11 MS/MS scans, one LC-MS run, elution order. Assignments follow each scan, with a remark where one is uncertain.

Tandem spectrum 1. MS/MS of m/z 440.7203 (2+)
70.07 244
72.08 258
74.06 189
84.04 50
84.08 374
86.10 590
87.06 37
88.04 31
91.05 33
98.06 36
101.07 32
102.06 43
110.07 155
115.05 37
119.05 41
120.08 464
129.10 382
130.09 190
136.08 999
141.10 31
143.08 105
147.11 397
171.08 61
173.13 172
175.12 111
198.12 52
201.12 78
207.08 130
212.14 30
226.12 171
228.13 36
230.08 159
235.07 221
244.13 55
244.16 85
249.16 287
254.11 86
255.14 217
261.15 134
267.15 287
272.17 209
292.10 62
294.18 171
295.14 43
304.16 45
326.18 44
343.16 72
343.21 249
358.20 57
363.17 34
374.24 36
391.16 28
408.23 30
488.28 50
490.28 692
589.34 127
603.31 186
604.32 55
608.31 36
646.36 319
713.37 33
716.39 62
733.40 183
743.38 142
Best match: no confident match

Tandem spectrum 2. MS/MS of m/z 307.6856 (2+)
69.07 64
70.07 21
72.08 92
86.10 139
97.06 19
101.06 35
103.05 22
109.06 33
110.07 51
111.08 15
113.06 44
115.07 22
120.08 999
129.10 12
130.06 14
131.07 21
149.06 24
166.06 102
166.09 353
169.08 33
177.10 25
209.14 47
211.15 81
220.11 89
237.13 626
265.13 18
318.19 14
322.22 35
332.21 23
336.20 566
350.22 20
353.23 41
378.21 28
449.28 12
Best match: not identified

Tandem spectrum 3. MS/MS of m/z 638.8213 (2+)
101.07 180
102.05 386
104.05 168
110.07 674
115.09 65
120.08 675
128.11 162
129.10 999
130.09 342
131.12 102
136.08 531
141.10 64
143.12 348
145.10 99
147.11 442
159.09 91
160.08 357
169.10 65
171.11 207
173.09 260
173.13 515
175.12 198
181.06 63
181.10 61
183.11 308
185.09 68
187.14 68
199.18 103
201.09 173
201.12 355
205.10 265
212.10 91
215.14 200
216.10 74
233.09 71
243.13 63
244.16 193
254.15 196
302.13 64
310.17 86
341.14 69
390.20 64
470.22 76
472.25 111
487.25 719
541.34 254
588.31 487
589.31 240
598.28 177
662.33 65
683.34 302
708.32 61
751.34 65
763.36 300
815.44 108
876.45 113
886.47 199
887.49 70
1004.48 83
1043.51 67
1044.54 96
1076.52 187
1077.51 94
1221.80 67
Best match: VTAEIFEPNEK (90%)
Precursor mass error: -5.2 ppm | Explained intensity: 46% | Bond coverage: 6 of 10
Marked peaks: 147.11: y_1; 390.20: y_3; 487.25: y_4; 763.36: y_6; 876.45: y_7; 1076.52: y_9; 201.12: b_2; 129.10: y_1-18; 130.09: y_1-17; 470.22: y_4-17; 598.28: y_5-18; 183.11: b_2-18; 254.15: b_3-18; 173.13: a_2; 244.16: a_3; 302.13: internal-TAE; 341.14: internal-EPN; 102.05: imm. E; 120.08: imm. F

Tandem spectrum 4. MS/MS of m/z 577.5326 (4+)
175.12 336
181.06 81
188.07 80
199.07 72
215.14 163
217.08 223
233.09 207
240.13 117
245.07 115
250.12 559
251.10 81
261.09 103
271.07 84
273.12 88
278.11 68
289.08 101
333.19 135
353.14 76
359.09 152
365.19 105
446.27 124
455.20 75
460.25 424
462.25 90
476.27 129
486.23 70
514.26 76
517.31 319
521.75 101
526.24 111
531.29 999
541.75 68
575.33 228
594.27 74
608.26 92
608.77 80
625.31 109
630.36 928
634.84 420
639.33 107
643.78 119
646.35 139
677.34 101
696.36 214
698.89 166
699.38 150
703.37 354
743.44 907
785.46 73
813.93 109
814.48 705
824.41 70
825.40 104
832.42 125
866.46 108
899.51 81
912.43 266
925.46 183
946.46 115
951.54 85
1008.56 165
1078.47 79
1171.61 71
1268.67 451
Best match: no reliable match
Seems to contain ions of: LNHPLPLNEGEALASR, 3+, precursor 577.64. Ions: 175.12: y_1; 333.19: y_3; 365.19: b_3; 446.27: y_4; 517.31: y_5; 575.33: b_5; 646.35: y_6; 703.37: y_7; 785.46: b_7; 832.42: y_8; 899.51: b_8; 946.46: y_9

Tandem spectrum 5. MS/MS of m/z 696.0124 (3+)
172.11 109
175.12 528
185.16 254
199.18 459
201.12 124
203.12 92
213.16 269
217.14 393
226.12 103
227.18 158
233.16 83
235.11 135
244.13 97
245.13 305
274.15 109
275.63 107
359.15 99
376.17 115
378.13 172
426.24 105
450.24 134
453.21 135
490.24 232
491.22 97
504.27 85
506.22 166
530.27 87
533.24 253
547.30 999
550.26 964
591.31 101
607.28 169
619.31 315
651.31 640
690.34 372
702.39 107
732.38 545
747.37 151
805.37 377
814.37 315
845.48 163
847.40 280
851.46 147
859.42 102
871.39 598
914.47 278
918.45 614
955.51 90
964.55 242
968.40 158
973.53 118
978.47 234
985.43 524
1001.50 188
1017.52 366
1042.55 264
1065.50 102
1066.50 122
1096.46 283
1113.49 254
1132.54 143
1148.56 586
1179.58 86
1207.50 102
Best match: none found

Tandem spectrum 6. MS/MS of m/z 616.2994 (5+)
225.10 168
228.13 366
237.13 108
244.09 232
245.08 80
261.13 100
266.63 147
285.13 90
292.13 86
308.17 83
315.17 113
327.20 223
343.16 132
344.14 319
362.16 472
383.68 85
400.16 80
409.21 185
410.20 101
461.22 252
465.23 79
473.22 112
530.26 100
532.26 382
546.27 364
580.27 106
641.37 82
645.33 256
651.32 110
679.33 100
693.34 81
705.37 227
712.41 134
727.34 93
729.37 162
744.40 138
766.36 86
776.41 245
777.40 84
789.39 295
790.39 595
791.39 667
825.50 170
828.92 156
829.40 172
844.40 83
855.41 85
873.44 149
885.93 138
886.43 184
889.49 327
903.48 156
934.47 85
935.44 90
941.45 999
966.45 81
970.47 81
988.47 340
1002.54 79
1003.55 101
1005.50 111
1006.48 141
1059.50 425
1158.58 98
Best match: unknown

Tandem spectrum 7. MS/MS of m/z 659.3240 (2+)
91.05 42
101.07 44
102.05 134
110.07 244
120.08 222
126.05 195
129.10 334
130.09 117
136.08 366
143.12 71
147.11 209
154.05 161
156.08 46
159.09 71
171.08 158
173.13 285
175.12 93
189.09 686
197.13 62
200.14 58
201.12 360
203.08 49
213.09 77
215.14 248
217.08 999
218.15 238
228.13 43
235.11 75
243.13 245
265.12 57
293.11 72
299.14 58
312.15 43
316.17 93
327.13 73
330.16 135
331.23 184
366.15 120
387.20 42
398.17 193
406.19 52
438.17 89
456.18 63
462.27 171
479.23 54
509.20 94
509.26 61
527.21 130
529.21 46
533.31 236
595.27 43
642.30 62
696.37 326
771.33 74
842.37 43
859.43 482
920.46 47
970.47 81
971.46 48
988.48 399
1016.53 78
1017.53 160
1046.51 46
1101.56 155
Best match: unidentified

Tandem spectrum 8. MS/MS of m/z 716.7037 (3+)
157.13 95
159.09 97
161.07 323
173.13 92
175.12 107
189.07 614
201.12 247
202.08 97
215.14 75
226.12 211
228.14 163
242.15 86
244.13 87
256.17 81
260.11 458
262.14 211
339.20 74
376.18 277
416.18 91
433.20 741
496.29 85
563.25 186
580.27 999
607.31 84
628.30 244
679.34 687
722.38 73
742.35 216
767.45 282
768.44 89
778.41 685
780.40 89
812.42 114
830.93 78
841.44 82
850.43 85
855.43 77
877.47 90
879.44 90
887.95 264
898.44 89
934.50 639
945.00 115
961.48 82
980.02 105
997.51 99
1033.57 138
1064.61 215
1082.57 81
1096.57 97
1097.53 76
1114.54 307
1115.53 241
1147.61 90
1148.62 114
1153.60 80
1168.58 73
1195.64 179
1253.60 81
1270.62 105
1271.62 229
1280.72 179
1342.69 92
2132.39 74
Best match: not identified

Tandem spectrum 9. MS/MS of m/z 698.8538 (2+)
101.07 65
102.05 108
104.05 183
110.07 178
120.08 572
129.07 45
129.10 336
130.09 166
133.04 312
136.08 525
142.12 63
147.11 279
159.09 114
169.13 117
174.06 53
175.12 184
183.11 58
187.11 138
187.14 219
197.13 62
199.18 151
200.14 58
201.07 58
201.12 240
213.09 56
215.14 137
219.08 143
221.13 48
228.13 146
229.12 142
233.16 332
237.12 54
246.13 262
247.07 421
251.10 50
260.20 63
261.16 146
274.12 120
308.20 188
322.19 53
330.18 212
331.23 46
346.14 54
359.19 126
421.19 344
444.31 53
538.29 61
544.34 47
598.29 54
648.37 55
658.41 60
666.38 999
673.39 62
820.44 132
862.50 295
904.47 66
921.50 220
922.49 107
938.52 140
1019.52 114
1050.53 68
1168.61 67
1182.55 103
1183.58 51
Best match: LTYDMDVDILAK (98%)
Precursor mass error: -1.8 ppm | Explained intensity: 25% | Bond coverage: 6 of 11
Marked peaks: 147.11: y_1; 331.23: y_3; 444.31: y_4; 658.41: y_6; 904.47: y_8; 1182.55: y_10; 215.14: b_2; 129.10: y_1-18; 130.09: y_1-17; 200.14: y_2-18; 201.12: y_2-17; 197.13: b_2-18; 187.14: a_2; 346.14: internal-MDV; 104.05: imm. M; 136.08: imm. Y

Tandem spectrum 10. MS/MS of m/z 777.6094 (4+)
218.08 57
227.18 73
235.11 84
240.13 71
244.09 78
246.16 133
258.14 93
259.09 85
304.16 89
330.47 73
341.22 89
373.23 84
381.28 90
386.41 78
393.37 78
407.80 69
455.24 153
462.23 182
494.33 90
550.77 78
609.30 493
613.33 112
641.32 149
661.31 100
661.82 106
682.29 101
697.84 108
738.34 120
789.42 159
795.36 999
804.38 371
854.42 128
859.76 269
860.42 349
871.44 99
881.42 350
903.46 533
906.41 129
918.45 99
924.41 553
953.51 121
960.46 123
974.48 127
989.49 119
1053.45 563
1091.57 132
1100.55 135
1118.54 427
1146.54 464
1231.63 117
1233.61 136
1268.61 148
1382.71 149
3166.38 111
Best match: no peptide assigned
Seems to contain ions of: AFVHWYVGEGMEEGEFSEAR, 3+, precursor 777.35. Ions: 246.16: y_2; 455.24: b_4; 462.23: y_4; 609.30: y_5; 641.32: b_5; 738.34: y_6; 795.36: y_7; 804.38: b_6; 924.41: y_8; 1053.45: y_9; 1146.54: b_10

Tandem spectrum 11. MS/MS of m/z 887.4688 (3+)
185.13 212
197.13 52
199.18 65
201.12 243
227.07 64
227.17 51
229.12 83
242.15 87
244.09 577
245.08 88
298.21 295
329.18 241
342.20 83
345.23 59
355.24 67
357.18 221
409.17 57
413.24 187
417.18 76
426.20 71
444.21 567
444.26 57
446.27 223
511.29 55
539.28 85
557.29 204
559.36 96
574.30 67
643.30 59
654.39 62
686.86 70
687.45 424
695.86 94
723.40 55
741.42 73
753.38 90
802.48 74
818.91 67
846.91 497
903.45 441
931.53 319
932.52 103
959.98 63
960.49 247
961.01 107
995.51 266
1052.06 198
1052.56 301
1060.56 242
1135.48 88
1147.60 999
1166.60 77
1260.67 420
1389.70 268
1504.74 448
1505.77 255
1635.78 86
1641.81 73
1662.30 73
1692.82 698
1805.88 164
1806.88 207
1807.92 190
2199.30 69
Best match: no confident match

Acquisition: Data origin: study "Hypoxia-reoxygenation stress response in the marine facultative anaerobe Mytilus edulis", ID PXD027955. The biological source of the sample is Mytilus edulis. Sample details: material: digestive gland mitochondria; extract: phosphoprotein enrichment; treatment: hypoxia-reoxygenation (10 min anoxia, 15 min reoxygenation). Proteins were subjected to digestion with trypsin. The data come from Q Exactive.